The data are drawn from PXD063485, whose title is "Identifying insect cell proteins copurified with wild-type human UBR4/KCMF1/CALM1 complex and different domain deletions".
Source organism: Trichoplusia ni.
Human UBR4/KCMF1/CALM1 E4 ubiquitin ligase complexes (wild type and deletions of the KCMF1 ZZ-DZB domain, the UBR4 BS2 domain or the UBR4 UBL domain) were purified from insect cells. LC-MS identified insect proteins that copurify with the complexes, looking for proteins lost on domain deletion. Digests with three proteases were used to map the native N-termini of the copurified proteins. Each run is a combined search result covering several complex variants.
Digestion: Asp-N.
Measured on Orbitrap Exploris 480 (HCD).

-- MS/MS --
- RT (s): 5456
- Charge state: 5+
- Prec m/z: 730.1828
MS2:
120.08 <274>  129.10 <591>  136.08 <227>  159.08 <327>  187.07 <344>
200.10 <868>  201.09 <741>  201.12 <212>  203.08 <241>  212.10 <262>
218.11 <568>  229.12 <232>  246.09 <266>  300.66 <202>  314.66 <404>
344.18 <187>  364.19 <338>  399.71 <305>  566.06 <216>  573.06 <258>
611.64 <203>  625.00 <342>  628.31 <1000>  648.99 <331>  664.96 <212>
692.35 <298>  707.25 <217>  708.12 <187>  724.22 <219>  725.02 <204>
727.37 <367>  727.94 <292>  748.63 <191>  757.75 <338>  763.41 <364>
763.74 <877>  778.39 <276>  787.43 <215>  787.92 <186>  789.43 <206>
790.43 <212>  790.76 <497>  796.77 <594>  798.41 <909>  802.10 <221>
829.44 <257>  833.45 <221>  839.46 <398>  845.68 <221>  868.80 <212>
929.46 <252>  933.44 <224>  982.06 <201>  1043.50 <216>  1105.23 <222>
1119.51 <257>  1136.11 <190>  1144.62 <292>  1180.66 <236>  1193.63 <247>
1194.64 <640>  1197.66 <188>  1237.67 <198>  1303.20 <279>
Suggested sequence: DAAKNQVAMNPNNTIFDAKRLIGRKFEDATVQA
Match probability: 0.60
Ions assigned: {"628.31": "b6", "798.41": "b8", "200.10": "y2-H2O", "201.09": "y2-NH3", "218.11": "y2", "314.66": "b6 2+", "727.37": "b7", "187.07": "b2", "364.19": "b7 2+", "159.08": "a2", "399.71": "b8 2+", "120.08": "imm F", "929.46": "b9", "1043.50": "b10", "868.80": "y23 3+"}